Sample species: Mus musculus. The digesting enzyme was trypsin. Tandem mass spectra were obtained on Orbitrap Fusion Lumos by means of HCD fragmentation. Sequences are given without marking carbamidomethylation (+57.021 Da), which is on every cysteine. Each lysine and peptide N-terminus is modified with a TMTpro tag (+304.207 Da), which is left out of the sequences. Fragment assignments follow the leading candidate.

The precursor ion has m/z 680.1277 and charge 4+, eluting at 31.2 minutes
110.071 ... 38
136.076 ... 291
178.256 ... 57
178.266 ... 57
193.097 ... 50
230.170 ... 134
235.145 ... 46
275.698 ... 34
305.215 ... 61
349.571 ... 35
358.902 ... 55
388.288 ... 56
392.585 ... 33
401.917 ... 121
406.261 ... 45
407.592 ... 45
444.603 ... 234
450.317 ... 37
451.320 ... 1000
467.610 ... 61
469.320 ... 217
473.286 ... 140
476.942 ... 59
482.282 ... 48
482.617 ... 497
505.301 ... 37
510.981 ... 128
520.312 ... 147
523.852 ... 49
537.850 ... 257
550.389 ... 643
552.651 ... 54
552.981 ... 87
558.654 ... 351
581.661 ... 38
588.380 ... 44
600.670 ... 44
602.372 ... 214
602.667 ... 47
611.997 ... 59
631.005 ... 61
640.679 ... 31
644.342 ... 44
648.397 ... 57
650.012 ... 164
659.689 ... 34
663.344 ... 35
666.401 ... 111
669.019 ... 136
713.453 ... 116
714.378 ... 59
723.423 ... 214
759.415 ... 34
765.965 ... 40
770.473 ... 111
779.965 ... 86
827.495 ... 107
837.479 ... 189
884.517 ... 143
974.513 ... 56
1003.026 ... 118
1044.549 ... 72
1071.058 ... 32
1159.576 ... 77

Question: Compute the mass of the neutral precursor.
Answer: Subtract 1.00728 from the m/z and multiply the result by 4: 2716.482 Da.

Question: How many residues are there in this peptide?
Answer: Peptide length = 16 residues.

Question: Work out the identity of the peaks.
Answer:
y_1 +K: 451.320
y_2 +V: 550.389
y_2(2+): 275.698
y_3 +Y: 713.453
y_4 +G: 770.473
y_5 +G: 827.495
y_6 +G: 884.517
y_7 +C: 1044.549
y_8 +D: 1159.576
b_1 +T: 406.261
b_3(2+) +VK: 469.320
b_4(2+) +H: 537.850
b_4(3+): 358.902
b_5(2+) +E: 602.372
b_5(3+): 401.917
b_6(2+) +Q: 666.401
b_6(3+): 444.603
b_7(2+) +N: 723.423
b_7(3+): 482.617
b_8(2+) +I: 779.965
b_8(3+): 520.312
b_9(2+) +D: 837.479
b_9(3+): 558.654
b_10(3+) +C: 611.997
b_11(3+) +G: 631.005
b_12(2+) +G: 974.513
b_12(3+): 650.012
b_13(2+) +G: 1003.026
b_13(3+): 669.019
immonium H: 110.071
immonium Y: 136.076
whole tag: 305.215

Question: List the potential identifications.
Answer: TVKHEQNIDCGGGYVK - high, 99%

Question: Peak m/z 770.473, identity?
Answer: The annotation at m/z 770.473 is y_4, which stands for the last 4 residues (GYVK), charge 1+.

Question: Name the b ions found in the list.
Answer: b1, b3, b4, b5, b6, b7, b8, b9, b10, b11, b12 and b13.

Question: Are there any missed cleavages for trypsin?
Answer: Cleavage did not occur after K3; the total is 1.